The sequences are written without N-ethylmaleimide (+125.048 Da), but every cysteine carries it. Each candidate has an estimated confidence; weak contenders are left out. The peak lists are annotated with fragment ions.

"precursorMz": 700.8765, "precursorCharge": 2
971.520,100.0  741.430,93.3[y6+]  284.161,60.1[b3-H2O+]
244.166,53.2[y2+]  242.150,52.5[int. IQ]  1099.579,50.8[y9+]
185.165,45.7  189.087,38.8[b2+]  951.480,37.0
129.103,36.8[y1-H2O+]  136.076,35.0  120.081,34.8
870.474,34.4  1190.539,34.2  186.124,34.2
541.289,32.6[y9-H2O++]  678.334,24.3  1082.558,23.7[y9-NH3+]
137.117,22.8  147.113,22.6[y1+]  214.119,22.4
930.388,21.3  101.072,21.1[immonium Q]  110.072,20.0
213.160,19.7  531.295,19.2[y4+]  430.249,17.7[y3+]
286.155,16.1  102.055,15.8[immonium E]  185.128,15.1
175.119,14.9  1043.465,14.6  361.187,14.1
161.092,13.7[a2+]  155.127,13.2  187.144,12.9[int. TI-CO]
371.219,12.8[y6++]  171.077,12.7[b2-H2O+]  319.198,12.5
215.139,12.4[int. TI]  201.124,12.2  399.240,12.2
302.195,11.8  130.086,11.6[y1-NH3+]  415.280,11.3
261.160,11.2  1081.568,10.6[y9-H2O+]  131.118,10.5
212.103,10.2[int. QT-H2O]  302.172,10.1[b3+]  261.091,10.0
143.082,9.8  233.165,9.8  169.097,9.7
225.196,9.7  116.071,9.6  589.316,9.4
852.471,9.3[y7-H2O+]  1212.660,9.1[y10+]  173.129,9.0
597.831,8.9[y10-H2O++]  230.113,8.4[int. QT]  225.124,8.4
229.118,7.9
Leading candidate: STIQTEPITWPK
Assignment confidence: near certain
Mods: none
Backbone bonds with an ion: 7 of 11
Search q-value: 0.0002
Species: Drosophila melanogaster
Stretches of unproven order: S1-T2, Q4-E6, P7-I8

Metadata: The sample was obtained from Drosophila melanogaster. Peptides were produced with trypsin as the protease. Instrument: Q Exactive Plus (fragmentation by HCD).